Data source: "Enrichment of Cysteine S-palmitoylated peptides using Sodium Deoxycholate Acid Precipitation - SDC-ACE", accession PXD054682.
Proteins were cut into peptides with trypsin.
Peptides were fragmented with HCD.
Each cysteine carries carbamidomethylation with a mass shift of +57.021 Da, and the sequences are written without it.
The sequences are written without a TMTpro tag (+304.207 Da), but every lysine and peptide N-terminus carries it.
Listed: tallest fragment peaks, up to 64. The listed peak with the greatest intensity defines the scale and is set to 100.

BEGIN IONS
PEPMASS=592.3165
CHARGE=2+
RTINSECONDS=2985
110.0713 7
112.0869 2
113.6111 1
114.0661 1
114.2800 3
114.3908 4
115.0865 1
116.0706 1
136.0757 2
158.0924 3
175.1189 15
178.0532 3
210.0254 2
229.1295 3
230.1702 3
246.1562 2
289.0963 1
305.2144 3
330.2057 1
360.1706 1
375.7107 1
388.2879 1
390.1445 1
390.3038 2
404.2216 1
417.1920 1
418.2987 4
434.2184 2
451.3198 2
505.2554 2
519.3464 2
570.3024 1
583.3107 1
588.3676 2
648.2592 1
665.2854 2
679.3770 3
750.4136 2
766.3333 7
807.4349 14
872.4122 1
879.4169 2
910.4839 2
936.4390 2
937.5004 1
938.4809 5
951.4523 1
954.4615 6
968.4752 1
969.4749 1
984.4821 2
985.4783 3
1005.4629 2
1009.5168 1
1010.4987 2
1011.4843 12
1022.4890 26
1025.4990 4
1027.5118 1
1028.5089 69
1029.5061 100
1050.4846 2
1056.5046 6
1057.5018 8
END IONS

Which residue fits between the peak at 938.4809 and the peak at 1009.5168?
Here the gap is 71.0359, a match for alanine (A) with its residue mass of 71.0371.

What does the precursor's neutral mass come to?
The neutral mass is 1182.618 Da, from (m/z − 1.00728) × 2.

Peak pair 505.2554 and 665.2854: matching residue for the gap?
A difference of 160.0300 is observed; it matches cysteine (C) with carbamidomethylation, residue mass 160.0306.

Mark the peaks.
175.1189: y1 | 246.1562: y2 | 434.2184: y4 | 505.2554: y5 | 665.2854: y6 | 766.3333: y7 | 418.2987: b1 | 519.3464: b2 | 679.3770: b3 | 750.4136: b4 | 807.4349: b5 | 938.4809: b6 | 1009.5168: b7 | 158.0924: y1-17 | 229.1295: y2-17 | 360.1706: y3-17 | 417.1920: y4-17 | 648.2592: y6-17 | 390.3038: a1 | 910.4839: a6 | 583.3107: precursor-18(2+) | 112.0869: immonium R-17 | 305.2144: whole tag

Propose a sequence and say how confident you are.
  LTCAGMAR | almost certain, 99%

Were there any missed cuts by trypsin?
No missed cleavages.

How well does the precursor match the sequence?
The m/z calculates to 592.3160, so the error is +0.9 ppm.

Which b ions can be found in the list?
b1, b2, b3, b4, b5, b6 and b7.

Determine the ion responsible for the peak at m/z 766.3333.
m/z 766.3333 is y7: the last 7 residues (TCAGMAR), charge 1+.